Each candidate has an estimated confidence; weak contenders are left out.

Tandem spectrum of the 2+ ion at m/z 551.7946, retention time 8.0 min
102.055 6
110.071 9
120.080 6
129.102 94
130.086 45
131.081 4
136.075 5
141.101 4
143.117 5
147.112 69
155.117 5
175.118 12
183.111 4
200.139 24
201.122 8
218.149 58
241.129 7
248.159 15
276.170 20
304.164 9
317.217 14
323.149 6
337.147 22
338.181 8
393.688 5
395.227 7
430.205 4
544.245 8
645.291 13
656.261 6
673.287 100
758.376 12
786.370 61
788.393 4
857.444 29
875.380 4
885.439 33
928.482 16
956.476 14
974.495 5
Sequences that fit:
1. [Carbamidomethyl]-TRDNEIVAK | 55%
2. TRD[Carbamidomethyl]NEIVAK | 15%
The site of the modification is ambiguous.
Ions assigned (first sequence):
673.29 b5
129.10 y1-H2O
147.11 y1
786.37 b6
218.15 y2
130.09 y1-NH3
885.44 b7
857.44 a7
200.14 y2-H2O
337.15 b5(2+)
928.48 a8
317.22 y3
956.48 b8
645.29 a5
758.38 a6
544.25 b4
201.12 y2-NH3
102.06 imm E
656.26 b5-NH3
393.69 b6(2+)
430.21 b3
131.08 a1

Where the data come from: Enzyme used for proteolysis: trypsin. Spectra from Q Exactive HF, fragmentation method HCD.